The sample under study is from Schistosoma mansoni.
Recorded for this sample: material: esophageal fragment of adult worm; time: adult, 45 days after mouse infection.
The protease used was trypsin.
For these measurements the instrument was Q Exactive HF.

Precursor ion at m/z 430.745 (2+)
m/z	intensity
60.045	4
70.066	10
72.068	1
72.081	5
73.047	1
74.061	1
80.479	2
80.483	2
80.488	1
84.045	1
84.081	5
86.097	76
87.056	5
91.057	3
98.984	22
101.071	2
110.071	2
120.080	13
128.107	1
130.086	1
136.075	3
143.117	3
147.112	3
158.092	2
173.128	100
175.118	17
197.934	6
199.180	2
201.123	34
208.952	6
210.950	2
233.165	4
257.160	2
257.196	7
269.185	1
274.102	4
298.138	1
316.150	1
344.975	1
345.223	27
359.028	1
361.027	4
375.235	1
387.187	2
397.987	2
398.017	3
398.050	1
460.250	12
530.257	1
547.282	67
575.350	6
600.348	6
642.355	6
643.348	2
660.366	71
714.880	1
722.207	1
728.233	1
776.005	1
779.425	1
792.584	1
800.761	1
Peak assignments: 60.045 -> a_1; 72.081 -> V immonium; 86.097 -> L/I immonium; 158.092 -> y_1-17; 173.128 -> a_2; 175.118 -> y_1; 201.123 -> b_2; 257.160 -> y_2-17; 274.102 -> int(SDA); 298.138 -> int(LSD-18); 316.150 -> int(LSD); 345.223 -> y_3; 387.187 -> int(LSDA); 460.250 -> y_4; 530.257 -> y_5-17; 547.282 -> y_5; 642.355 -> y_6-18; 660.366 -> y_6
Hits:
- SLLSDAVR - 99%
Modifications: none | Chemical formula: C36H65N11O13 | Backbone bonds with an ion: 5 of 7 | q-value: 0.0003 | Neutral mass: 859.475 Da | Stretches of unproven order: S1-L2, A6-V7